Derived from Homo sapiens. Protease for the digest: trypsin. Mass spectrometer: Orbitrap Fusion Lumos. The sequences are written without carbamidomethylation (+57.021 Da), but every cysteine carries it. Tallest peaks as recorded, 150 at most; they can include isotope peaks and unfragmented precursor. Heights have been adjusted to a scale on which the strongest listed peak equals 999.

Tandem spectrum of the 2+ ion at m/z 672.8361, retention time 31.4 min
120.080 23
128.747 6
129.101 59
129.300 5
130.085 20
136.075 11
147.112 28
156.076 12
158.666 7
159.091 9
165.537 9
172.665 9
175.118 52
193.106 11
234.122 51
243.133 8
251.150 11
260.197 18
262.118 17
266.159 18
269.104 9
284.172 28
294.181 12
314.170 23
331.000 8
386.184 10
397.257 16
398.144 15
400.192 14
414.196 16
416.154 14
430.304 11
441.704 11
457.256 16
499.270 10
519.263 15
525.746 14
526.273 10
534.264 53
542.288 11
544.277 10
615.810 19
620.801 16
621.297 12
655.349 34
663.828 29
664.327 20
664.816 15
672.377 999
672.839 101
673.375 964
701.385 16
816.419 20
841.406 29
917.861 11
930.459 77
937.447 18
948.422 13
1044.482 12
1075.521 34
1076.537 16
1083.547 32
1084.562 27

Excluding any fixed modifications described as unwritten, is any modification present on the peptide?
No modification to report.

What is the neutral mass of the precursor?
The value is 1343.658 Da, the product of (m/z − 1.00728) and 2.

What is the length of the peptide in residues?
It has 11 residues.

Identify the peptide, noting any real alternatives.
- NFGGKWEEIHK (0.99)

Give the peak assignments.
[(120.080, "imm. F"), (129.101, "y1-H2O"), (130.085, "y1-NH3"), (147.112, "y1"), (159.091, "imm. W"), (234.122, "a2"), (262.118, "b2"), (266.159, "y2-H2O"), (284.172, "y2"), (397.257, "y3"), (542.288, "y9^2"), (615.810, "y10^2"), (655.349, "y5"), (663.828, "p-H2O^2"), (664.327, "p-H2O^2 M+1"), (672.839, "p^2"), (841.406, "y6"), (948.422, "b8"), (1044.482, "b9-NH3"), (1083.547, "y9")]

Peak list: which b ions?
b2 and b8.

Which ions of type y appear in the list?
y1, y2, y3, y5, y6, y9 and y10.

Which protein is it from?
Sortilin (SORT1, Q99523), residues 244 to 254.